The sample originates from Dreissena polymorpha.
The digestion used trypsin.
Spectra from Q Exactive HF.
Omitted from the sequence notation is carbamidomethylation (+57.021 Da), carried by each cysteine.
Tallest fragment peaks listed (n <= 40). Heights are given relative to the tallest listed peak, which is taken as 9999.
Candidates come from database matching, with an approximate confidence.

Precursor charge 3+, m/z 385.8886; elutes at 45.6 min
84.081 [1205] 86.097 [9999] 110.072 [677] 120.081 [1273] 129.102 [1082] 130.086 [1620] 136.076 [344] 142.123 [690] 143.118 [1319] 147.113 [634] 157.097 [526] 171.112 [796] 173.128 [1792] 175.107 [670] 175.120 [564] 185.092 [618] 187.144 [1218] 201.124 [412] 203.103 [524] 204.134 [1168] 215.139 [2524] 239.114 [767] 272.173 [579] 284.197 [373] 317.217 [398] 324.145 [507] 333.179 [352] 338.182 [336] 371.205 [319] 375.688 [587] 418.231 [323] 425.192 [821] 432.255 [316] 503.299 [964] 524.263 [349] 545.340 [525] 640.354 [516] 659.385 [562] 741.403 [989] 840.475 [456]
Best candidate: ITTVTHWLGK
Confidence in the match: firm, 99%
Other possibilities: n/a
PTMs: none | Molecular formula: C54H86N14O14 | Monoisotopic mass: 1154.6448 Da | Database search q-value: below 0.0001
Fragment annotation: imm L/I at 86.097, b2 at 215.139, internal TV-CO at 173.128, y1-NH3 at 130.086, internal LG-CO at 143.118, a2 at 187.144, imm K-NH3 at 84.081, y2 at 204.134, y1-H2O at 129.102, y6 at 741.403, y4 at 503.299, internal THW at 425.192, internal LG at 171.112, internal TH at 239.114, imm H at 110.072, internal TT-CO at 175.107, y1 at 147.113, internal TT-H2O at 185.092, internal TT at 203.103, y5 at 640.354, internal HW at 324.145, y7 at 840.475, internal TV at 201.124, y3 at 317.217, internal VTHW at 524.263, internal VTH at 338.182, y6(2+) at 371.205